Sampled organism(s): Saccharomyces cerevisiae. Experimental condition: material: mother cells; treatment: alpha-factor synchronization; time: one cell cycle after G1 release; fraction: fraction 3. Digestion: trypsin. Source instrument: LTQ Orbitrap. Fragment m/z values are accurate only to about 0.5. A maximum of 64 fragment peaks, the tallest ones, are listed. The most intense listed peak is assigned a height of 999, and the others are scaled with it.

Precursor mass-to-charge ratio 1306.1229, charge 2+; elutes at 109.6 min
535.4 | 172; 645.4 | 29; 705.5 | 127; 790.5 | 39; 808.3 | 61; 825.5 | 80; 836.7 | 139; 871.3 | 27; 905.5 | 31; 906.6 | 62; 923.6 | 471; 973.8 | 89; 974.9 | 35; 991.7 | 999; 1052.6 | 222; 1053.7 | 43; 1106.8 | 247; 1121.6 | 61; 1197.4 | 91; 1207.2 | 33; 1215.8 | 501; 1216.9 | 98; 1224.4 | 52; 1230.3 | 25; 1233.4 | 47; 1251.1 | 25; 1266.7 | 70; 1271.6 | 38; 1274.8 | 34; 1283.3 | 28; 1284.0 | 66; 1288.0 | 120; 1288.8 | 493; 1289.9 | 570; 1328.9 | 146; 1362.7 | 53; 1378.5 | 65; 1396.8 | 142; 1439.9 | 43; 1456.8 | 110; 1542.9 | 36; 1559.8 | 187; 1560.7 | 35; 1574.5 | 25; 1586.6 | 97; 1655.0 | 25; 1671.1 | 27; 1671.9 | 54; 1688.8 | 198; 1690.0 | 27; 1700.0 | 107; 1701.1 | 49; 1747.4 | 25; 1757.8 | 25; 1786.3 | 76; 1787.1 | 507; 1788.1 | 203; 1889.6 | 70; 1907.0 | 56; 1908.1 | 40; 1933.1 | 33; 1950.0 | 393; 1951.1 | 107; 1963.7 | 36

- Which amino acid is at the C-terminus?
  Lysine, written K.

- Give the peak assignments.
  y(4) 535.4; y(6) 705.5; y(7) 836.7; y(8) 923.6; y(9) 1052.6; y(10) 1215.8; y(11) 1328.9; y(12) 1456.8; y(14) 1700.0; y(15) 1787.1; y(16) 1950.0; y(20)^2+ 1197.4; b(7) 825.5; b(12) 1396.8; b(13) 1559.8; b(14) 1688.8; b(16) 1907.0; y(8)-H2O 905.5; y(8)-NH3 906.6; y(12)-NH3 1439.9; y(16)-NH3 1933.1; b(6)-NH3 645.4; b(7)-NH3 808.3; b(11)-NH3 1266.7; b(13)-NH3 1542.9; b(14)-NH3 1671.9; b(15)-H2O 1757.8; y(9) isotope 1053.7; y(10) isotope 1216.9; b(13) isotope 1560.7; y(14) isotope 1701.1; y(15) isotope 1788.1; b(16) isotope 1908.1; y(16) isotope 1951.1

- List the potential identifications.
  FANESLYSNEQLYESMGLFLQK [0.99]